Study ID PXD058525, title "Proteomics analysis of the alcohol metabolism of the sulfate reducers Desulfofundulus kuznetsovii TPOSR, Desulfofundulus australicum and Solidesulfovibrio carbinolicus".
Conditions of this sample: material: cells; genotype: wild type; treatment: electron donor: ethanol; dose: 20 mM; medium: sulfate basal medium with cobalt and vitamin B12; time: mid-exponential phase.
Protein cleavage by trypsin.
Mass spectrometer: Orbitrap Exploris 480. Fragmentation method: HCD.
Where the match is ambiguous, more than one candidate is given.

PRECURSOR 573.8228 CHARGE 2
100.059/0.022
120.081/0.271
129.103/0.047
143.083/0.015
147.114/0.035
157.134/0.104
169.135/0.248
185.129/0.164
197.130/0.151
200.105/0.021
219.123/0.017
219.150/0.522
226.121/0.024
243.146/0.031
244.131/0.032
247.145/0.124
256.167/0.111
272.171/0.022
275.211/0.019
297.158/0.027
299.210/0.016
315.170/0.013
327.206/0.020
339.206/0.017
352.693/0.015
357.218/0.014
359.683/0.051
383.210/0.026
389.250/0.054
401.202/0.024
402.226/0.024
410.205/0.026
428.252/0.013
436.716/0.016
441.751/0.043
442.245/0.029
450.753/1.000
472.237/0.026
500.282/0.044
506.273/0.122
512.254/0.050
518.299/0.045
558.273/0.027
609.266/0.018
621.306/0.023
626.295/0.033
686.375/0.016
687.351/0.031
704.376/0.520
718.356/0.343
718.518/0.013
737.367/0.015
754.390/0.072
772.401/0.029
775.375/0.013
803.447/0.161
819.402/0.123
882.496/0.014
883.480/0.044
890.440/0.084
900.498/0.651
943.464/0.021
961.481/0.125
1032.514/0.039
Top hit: FVPVWENKK
Est. probability: 99%
Calculated monoisotopic mass: 1145.6233 Da
Precursor mass error: +6.7 ppm
Measured neutral mass: 1145.631 Da
Order taken from the database: none
Peak annotations: y7(2+) 450.753; y7 900.498; a2 219.150; y5 704.376; imm F 120.081; internal VP-CO 169.135; y6 803.447; internal VP 197.130; b2 247.145; internal PVWENK 754.390; y3 389.250; internal PVWE 512.254; y1-H2O 129.103; y4 518.299; y7-NH3 883.480; y8(2+) 500.282; y7-H2O(2+) 441.751; y1 147.114; internal PVWEN 626.295; internal NK 243.146; y5-NH3 687.351; y7-NH3(2+) 442.245; internal WENK 558.273; internal PVW 383.210; y6(2+) 402.226; y2 275.211; y5-H2O 686.375; y5(2+) 352.693; y7-H2O 882.496
Probably co-isolated: LAAATPDFSPR [z=2] - b2 185.129; b3 256.167; y2 272.171; b4 327.206; b5 428.252; y4 506.273; y5 621.306; y6 718.356; y7 819.402; y8 890.440; y9 961.481; y10 1032.514